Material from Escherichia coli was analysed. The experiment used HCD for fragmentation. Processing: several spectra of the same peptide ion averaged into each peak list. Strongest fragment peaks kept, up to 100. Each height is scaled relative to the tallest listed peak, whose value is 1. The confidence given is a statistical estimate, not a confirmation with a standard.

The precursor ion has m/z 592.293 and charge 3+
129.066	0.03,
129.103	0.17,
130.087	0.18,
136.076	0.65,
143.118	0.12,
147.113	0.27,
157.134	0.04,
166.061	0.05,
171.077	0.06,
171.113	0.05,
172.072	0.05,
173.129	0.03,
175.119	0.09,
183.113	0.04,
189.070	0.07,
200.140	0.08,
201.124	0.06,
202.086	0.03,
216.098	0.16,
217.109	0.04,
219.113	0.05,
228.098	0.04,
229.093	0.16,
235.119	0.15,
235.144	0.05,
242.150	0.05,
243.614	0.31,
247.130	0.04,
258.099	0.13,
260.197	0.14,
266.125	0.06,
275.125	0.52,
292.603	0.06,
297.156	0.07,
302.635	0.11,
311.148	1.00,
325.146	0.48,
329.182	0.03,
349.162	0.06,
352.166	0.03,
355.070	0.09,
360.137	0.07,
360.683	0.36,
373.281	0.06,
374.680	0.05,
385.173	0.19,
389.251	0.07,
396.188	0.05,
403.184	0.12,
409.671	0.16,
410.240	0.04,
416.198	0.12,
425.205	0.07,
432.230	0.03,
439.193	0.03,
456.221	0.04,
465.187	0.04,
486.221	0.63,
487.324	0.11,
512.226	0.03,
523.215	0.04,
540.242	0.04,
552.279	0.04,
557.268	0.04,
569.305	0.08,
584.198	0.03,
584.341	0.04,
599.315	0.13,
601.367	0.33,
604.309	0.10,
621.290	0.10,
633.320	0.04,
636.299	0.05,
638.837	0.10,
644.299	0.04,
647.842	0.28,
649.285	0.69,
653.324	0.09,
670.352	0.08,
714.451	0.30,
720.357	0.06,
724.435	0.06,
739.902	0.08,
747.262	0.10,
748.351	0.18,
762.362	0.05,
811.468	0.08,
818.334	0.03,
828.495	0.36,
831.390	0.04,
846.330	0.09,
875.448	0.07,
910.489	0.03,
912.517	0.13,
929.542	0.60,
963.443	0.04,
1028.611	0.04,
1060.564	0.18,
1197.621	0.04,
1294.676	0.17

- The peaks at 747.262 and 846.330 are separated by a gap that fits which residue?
  Observed 99.068, residue mass 99.068, matched to valine (V).

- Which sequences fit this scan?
  HHQT[+79.9663]YVTNLNNLIK
Reliability: 0.99
Could also be: none

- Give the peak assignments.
  147.113 y1; 260.197 y2; 373.281 y3; 487.324 y4; 601.367 y5; 714.451 y6; 828.495 y7; 929.542 y8; 1028.611 y9; 275.125 b2; 403.184 b3; 584.198 b4; 292.603 b4^2+; 747.262 b5; 846.330 b6; 129.103 y1-H2O; 130.087 y1-NH3; 584.341 y5-NH3; 811.468 y7-NH3; 912.517 y8-NH3; 385.173 b3-H2O; 486.221 b4-H3PO4; 243.614 b4-H3PO4^2+; 649.285 b5-H3PO4; 325.146 b5-H3PO4^2+; 748.351 b6-H3PO4; 374.680 b6-H3PO4^2+; 425.205 b7-H3PO4^2+; 465.187 b7-H2O^2+; 963.443 b8-H3PO4; 247.130 a2; 818.334 a6; 173.129 int VT-CO; 183.113 int VT-H2O; 201.124 int VT; 216.098 int TN; 229.093 int NN; 266.125 int HQ; 329.182 int TNL; 456.221 int NLNN; 136.076 immonium Y